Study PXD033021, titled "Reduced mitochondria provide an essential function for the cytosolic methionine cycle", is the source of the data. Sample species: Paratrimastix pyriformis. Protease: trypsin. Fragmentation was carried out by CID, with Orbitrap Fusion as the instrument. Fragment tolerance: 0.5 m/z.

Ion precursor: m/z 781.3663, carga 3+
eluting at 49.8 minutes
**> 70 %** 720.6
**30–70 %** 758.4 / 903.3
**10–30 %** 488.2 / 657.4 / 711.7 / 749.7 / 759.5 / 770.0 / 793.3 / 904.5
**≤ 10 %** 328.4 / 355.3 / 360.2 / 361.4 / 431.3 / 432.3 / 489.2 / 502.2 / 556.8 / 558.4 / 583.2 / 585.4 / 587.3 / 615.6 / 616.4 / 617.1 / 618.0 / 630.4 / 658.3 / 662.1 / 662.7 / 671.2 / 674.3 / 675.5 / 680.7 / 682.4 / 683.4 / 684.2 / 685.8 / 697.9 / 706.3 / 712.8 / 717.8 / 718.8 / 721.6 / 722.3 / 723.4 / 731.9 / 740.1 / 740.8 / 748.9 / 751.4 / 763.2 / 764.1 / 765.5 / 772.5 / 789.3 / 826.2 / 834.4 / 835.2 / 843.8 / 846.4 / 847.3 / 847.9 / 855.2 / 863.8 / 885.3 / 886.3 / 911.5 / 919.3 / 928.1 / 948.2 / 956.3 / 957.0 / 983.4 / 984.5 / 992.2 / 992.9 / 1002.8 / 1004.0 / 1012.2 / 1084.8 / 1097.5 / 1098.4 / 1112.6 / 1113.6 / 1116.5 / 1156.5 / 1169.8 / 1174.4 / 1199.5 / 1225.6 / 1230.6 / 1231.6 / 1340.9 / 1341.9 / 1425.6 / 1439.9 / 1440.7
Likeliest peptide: [TMT6plex]-SNPETPQEGGNVGGDGEGAGQR
Probability correct: 99%
Modified residues: a TMT 6/10/11-plex tag on the N-terminus
Theoretical neutral mass: 2341.0733 Da
Share of listed intensity explained: 60%
Bond coverage: 9 of 21
Protein match: Hypoxia up-regulated protein 1 (PAPYR_1674, A0ABQ8UYX5)
Position in protein: 1057-1078
Protein's organism: Paratrimastix pyriformis
Precursor neutral mass: 2341.077 Da
Peak assignments: y3 +GQR (360.2), y5 +GA (488.2), y7 +GE (674.3), y8 +D (789.3), y9 +G (846.4), y10 +G (903.3), y14 (1230.6), y17^2 +PQE (793.3), b4 (657.4), b5 +T (758.4), b8 +PQE (1112.6), b12^2 (720.6), b13^2 +G (748.9), b17^2 (928.1), b12-H2O^2 or b12-NH3^2 (711.7), y3+i (361.4), y5+i (489.2), b4+i (658.3), b5+i (759.5), y9+i (847.3), y10+i (904.5), y14+i (1231.6)